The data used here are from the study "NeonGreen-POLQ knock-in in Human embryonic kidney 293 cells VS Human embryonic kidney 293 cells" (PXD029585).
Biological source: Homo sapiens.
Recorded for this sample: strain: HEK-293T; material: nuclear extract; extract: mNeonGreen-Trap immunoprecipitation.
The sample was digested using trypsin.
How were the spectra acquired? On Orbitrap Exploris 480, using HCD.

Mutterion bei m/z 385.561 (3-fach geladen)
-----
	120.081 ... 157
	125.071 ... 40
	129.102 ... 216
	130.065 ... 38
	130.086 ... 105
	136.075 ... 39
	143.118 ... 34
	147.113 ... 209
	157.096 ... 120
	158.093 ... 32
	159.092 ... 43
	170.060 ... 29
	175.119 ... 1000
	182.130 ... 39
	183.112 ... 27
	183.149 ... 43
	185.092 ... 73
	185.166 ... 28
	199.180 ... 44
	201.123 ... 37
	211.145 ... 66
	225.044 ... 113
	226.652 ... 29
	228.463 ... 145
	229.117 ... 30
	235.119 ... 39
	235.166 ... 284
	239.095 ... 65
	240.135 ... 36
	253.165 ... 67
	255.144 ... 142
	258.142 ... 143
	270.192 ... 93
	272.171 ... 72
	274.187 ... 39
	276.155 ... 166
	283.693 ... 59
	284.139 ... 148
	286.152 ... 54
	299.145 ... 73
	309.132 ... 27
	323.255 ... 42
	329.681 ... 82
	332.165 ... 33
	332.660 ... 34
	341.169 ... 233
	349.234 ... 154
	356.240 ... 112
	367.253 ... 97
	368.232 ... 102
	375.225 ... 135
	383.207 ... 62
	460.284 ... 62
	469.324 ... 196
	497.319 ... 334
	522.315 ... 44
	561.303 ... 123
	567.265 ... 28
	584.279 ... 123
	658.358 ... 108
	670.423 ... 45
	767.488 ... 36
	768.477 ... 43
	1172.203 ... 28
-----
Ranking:
* IRNLPWVEK (confidence 99%)
Molecular formula: C54H87N15O13
Calculated monoisotopic mass: 1153.6608 Da
Intensity explained: 34%
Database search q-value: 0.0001
Protein match: Replication factor C subunit 5 (RFC5, P40937)
Residues: 17-25
Organism: Homo sapiens
Peaks accounted for: 129.102: y1-H2O; 130.086: y1-NH3; 147.113: y1; 159.092: immonium W; 253.165: b2-NH3; 258.142: y2-H2O; 270.192: b2; 276.155: y2; 329.681: y5++; 356.240: a3; 375.225: y3; 383.207: int. PWV; 469.324: a4; 497.319: b4; 561.303: y4; 658.358: y5